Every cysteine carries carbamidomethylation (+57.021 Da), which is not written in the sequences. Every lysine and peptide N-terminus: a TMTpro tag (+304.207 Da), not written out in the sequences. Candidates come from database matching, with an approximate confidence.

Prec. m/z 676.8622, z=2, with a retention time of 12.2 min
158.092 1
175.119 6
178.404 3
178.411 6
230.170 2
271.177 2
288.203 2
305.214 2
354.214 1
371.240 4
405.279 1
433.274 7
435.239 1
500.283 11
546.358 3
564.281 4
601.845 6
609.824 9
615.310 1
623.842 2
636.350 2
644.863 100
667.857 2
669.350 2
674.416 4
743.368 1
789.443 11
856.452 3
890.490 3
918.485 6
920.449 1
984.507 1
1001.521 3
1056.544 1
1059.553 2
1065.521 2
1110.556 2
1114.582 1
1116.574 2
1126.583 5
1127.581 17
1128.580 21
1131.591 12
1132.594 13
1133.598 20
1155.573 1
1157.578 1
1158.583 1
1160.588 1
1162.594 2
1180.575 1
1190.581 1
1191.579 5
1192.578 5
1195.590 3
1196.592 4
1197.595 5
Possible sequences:
1) QLQDEM(ox)LR 99%
Chemical formula: C50[13C]7H98N14[15N]2O19S | Calculated mass: 1351.7090 Da | Precursor mass error: +0.6 ppm | Intensity explained: 53% | Backbone bonds with an ion: 7 of 7 | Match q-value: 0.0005 | From protein: Prelamin-A/C (LMNA, P02545) | Location: 182-189 | Order not shown by the fragments: none
Peak labels: 158.09 (y1-NH3+), 175.12 (y1+), 271.18 (y2-NH3+), 288.20 (y2+), 305.21 (intact tag), 371.24 (y3-CH4SO+), 405.28 (a1+), 433.27 (b1+), 435.24 (y3+), 500.28 (y4-CH4SO+), 546.36 (b2+), 564.28 (y4+), 615.31 (y5-CH4SO+), 644.86 (p-CH4SO++), 667.86 (p-H2O++), 674.42 (b3+), 743.37 (y6-CH4SO+), 789.44 (b4+), 856.45 (y7-CH4SO+), 890.49 (a5+), 918.49 (b5+), 920.45 (y7+), 1001.52 (b6-CH4SO+), 1065.52 (b6+), 1160.59 (b7-H2O+)

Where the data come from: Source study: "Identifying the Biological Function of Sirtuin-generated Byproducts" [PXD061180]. The sample originates from Homo sapiens. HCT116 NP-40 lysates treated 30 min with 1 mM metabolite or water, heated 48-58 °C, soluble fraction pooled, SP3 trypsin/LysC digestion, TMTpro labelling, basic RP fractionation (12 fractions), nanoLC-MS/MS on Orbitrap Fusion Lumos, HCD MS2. Experimental condition: strain: HCT116; material: cell lysate; extract: soluble fraction after 48-58 °C heat gradient; multiplexed treatments: water control, O-acetyl-ADP-ribose, ADP-ribose, nicotinamide, NAD, AMP (1 mM each). Protease for the digest: trypsin. Fragmentation by HCD; spectra measured on Orbitrap Fusion Lumos.